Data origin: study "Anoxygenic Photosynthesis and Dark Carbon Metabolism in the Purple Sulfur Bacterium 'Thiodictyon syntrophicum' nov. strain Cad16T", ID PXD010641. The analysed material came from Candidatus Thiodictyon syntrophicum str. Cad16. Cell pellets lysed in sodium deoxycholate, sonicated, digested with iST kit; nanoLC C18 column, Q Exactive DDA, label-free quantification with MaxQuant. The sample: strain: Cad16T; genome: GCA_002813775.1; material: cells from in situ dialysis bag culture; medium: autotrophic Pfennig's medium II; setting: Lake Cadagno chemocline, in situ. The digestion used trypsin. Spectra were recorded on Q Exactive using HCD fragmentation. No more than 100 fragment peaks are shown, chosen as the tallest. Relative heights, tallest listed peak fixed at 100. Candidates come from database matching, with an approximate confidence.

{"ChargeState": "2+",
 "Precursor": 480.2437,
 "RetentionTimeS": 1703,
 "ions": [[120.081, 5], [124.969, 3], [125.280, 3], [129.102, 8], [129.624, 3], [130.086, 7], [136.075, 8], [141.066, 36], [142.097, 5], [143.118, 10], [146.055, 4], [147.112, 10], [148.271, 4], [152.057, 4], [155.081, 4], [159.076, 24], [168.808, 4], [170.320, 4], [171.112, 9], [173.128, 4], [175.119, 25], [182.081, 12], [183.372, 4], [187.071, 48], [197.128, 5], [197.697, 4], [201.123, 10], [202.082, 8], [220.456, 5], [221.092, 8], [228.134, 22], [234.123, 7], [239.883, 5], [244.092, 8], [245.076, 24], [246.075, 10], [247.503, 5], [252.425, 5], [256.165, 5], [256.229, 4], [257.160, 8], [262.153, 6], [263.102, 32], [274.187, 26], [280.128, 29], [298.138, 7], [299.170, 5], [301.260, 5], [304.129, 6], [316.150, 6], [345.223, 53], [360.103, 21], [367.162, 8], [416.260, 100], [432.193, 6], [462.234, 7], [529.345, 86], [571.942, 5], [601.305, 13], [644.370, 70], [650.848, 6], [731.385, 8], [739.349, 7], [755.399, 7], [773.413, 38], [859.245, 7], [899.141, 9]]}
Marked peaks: 143.118: AV-28 internal | 159.076: a2 | 171.112: AV internal | 175.119: y1 | 187.071: b2 | 245.076: DE internal | 256.165: LAA internal | 257.160: y2-17 | 274.187: y2 | 345.223: y3 | 360.103: DED internal | 416.260: y4 | 529.345: y5 | 644.370: y6 | 755.399: y7-18 | 773.413: y7
Best candidate: ADEDLAAVR
Probability: 99%
Modified residues: none
Elemental formula: C39H66N12O16
Precursor mass error: +0.9 ppm
Bonds covered: 7 of 8
From protein: Glycoside hydrolase family 57 (THSYN_28265, A0A2K8UH64)
Taxon: Candidatus Thiodictyon
Measured neutral mass: 958.473 Da
Order taken from the database: A1-D2